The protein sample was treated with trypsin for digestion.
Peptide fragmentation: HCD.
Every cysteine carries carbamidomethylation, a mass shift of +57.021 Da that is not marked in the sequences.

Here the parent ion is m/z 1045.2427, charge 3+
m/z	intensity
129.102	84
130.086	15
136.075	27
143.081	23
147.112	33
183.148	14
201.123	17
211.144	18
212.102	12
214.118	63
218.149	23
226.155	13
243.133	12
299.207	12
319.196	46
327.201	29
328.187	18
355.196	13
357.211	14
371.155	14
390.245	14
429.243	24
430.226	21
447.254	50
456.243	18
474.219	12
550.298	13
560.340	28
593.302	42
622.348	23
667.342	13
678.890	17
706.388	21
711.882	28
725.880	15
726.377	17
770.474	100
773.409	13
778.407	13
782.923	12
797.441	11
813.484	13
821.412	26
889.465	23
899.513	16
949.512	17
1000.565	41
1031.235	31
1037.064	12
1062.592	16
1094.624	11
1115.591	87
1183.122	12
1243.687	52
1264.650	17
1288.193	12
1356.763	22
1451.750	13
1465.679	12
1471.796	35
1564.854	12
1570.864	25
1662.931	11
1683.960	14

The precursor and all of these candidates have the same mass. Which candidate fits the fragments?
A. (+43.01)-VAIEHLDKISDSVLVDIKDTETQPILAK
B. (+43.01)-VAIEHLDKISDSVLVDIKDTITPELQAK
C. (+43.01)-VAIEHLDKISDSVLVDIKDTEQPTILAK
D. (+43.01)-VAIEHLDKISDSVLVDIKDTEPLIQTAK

The answer is D.

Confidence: 99%
Ion assignments: 770.47: y7, 1115.59: y10, 129.10: y1-H2O, 214.12: b2, 1243.69: y11, 447.25: y4, 319.20: y3, 593.30: b5, 1000.57: y9, 1471.80: y13, 147.11: y1, 327.20: b3, 560.34: y5, 821.41: b7, 1570.86: y14, 429.24: y4-H2O, 889.47: b16++, 622.35: y11++, 218.15: y2, 143.08: b1, 1356.76: y12, 430.23: y4-NH3, 706.39: b6, 211.14: PL internal, 328.19: LVD internal, 456.24: b4, 678.89: y12++, 201.12: y2-NH3, 949.51: b8, 1264.65: b11, 726.38: b13++ isotope, 1062.59: b9, 899.51: y8, 130.09: y1-NH3, 725.88: b13++, 183.15: PL-CO internal, 357.21: LDK internal, 1683.96: y15, 773.41: b14-H2O++, 667.34: b12-H2O++, 299.21: a3, 243.13: IE internal, 474.22: KDTE internal